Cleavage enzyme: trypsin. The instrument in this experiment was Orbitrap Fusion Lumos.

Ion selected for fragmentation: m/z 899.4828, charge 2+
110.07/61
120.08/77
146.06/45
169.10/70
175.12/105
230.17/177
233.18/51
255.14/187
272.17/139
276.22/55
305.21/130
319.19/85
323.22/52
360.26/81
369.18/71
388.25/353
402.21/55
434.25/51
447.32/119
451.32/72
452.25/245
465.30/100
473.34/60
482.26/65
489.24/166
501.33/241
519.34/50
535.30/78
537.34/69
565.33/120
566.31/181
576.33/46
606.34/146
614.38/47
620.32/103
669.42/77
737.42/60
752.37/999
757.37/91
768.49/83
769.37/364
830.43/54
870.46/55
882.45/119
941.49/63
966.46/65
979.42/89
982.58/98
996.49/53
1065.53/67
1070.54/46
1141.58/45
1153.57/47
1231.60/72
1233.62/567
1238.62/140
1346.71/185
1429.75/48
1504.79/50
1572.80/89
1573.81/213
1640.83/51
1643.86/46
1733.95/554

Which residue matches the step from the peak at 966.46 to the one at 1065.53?
The peaks are 99.07 apart, matching valine (V) with residue mass 99.07.

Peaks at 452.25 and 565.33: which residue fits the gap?
A difference of 113.08 is observed; it matches leucine or isoleucine (L/I), residue mass 113.08.

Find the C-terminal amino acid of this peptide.
R (arginine).

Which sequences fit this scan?
1. [TMTpro]-M[Oxidation]IPAVVDGEFFPR [99%]

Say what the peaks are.
175.12 [y1]; 272.17 [y2]; 566.31 [y4]; 752.37 [y6]; 966.46 [y8]; 1065.53 [y9]; 1233.62 [y11]; 1346.71 [y12]; 452.25 [b1]; 565.33 [b2]; 255.14 [y2-NH3]; 402.21 [y3-NH3]; 501.33 [b2-CH4SO]; 669.42 [b4-CH4SO]; 768.49 [b5-CH4SO]; 982.58 [b7-CH4SO]; 537.34 [a2]; 482.26 [int PAVVD]; 120.08 [F immonium]; 305.21 [cleaved tag]

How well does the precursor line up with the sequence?
m/z (calc) = 899.4801; error = +3.0 ppm.

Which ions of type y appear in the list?
y1, y2, y4, y6, y8, y9, y11 and y12.